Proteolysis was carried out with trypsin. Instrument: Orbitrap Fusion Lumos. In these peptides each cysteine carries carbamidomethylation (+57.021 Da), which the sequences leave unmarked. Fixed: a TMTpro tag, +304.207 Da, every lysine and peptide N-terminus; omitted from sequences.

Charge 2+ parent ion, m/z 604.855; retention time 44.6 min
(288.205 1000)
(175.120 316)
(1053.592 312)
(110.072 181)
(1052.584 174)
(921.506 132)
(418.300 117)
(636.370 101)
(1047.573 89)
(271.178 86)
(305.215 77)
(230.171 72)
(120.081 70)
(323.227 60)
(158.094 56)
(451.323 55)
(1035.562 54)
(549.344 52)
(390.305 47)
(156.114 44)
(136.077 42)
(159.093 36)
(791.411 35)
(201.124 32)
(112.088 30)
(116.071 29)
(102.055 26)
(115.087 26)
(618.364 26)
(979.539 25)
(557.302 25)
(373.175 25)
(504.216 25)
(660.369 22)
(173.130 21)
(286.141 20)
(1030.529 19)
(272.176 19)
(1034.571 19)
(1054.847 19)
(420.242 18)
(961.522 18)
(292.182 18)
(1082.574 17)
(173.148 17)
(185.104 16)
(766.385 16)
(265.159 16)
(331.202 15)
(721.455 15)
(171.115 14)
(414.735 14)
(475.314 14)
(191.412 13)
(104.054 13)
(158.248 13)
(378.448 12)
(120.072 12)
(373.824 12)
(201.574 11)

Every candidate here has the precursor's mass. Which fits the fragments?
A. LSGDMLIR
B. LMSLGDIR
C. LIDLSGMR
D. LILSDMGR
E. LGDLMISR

Pick B, LMSLGDIR. Matched b and y ions per candidate: 6 for A, 8 for B, 4 for C, 4 for D and 5 for E.

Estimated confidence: 90%
Annotation:
y2: 288.205
y1: 175.120
b6: 921.506
b1: 418.300
b3: 636.370
y2-NH3: 271.178
tag ion: 305.215
y1-NH3: 158.094
b2: 549.344
a1: 390.305
y7: 791.411
internal SL: 201.124
immonium R-NH3: 112.088
b3-H2O: 618.364
internal SLGD: 373.175
y6: 660.369
internal SL-CO: 173.130
internal LGD: 286.141
internal LG: 171.115
immonium M: 104.054